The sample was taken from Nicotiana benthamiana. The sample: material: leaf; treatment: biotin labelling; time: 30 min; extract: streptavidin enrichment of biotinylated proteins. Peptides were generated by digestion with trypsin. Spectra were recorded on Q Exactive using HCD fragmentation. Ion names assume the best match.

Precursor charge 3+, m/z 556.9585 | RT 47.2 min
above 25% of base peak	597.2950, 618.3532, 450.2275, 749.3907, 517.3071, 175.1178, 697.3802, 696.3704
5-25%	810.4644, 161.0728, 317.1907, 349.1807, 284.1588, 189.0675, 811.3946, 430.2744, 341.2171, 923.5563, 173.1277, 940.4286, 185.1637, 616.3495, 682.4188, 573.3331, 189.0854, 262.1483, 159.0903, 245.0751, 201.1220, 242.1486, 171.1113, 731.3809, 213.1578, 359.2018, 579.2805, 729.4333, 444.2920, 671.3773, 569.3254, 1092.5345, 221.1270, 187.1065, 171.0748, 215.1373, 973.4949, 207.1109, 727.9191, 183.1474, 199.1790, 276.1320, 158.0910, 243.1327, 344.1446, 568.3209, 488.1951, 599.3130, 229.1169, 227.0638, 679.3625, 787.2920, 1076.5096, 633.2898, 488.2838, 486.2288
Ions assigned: 175.1178 [y1 +R], 262.1483 [y2 +S], 349.1807 [y3 +S], 450.2275 [y4 +T], 597.2950 [y5 +F], 696.3704 [y6 +V], 811.3946 [y7 +D], 940.4286 [y8 +E], 213.1578 [b2 +VL], 341.2171 [b3 +Q], 488.2838 [b4 +F], 616.3495 [b6 +AG], 729.4333 [b7 +I], 973.4949 [b9 +ED], 158.0910 [y1-NH3], 579.2805 [y5-H2O], 1092.5345 [y10-H2O], 599.3130 [b6-NH3], 185.1637 [a2], 242.1486 [int AGI], 276.1320 [int FAG], 344.1446 [int EDV]
Assignment: VLQFAGIEDVFTSSR
ID confidence: 0.99
PTMs: none
Formula: C75H117N19O24
Monoisotopic mass: 1667.8519 Da
Precursor mass error: +1.1 ppm
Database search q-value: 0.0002
Measured neutral mass: 1667.854 Da
Residues whose order the peaks leave open: V1-L2, A5-G6
Apparently also in the isolation window: GMESGIDDIMTSLAAR/3 at m/z 556.27, with 189.0675 [b2], 317.1907 [y3], 430.2744 [y4], 517.3071 [y5], 618.3532 [y6], 749.3907 [y7]